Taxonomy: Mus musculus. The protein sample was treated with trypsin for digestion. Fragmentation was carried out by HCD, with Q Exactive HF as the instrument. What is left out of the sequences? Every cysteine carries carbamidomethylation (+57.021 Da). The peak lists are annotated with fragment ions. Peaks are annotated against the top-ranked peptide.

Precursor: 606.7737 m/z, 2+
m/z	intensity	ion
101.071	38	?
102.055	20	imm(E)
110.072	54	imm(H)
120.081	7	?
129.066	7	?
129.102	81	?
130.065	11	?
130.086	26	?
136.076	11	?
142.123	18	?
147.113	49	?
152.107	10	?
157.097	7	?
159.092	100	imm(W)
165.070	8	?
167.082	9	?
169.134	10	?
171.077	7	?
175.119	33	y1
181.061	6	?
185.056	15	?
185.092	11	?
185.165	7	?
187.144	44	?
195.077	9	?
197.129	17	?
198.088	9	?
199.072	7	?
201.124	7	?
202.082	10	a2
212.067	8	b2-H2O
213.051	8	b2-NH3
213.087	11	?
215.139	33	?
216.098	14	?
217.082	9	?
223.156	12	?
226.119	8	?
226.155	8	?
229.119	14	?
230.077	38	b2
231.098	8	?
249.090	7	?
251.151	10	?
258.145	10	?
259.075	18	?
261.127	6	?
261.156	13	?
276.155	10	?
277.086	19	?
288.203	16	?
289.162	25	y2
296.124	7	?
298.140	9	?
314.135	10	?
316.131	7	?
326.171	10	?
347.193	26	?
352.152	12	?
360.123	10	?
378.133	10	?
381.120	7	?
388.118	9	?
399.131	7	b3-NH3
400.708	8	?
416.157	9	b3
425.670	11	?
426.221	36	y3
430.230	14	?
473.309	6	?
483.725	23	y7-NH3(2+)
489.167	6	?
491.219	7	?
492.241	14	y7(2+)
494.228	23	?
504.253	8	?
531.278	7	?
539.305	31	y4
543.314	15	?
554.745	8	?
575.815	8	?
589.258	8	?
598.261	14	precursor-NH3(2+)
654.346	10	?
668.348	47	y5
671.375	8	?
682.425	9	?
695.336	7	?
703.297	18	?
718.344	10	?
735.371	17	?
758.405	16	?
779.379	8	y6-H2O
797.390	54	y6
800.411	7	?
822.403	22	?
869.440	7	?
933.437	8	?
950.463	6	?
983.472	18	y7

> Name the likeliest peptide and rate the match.
DNWEELHNR (very high, 99%)

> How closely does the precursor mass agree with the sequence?
The error is +0.7 ppm relative to the theoretical m/z of 606.7733.

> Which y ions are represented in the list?
y1, y2, y3, y4, y5, y6 and y7.